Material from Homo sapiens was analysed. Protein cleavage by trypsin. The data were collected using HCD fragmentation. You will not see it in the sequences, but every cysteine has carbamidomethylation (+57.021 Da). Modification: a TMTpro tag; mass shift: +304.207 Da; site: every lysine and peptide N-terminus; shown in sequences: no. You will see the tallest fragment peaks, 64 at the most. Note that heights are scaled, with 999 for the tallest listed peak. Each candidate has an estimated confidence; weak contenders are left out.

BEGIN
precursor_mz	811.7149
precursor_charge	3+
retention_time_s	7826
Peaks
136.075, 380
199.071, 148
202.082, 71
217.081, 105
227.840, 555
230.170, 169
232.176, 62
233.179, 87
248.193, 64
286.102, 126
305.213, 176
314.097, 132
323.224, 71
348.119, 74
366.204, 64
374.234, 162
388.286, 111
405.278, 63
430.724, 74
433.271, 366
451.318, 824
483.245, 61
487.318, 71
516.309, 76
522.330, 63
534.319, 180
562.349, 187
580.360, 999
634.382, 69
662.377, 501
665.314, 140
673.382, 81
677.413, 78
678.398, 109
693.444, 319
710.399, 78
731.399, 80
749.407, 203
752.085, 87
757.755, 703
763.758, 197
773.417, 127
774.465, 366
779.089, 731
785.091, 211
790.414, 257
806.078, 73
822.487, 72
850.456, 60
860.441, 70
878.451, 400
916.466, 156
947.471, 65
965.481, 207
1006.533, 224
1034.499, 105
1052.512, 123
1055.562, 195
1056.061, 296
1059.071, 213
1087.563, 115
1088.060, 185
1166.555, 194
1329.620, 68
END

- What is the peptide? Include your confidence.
  QTQSESSNYDS(+79.97)ELEK
Confidence: 99%
Close rivals: -

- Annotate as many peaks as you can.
  - 136.075: Imm-Y
- 199.071: internal-SE-H2O
- 202.082: internal-SN
- 217.081: internal-SE
- 305.213: tag ion
- 405.278: a1
- 433.271: b1
- 451.318: y1
- 516.309: b2-H2O
- 534.319: b2
- 562.349: y2-H2O
- 580.360: y2
- 634.382: a3
- 662.377: b3
- 693.444: y3
- 731.399: b4-H2O
- 749.407: b4
- 822.487: y4
- 850.456: a5
- 860.441: b5-H2O
- 878.451: b5
- 947.471: b6-H2O
- 965.481: b6
- 1006.533: y6-H3PO4
- 1034.499: b7-H2O
- 1052.512: b7
- 1166.555: b8
- 1329.620: b9

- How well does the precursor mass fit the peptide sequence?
  Theoretical m/z 811.7153; mass error -0.5 ppm.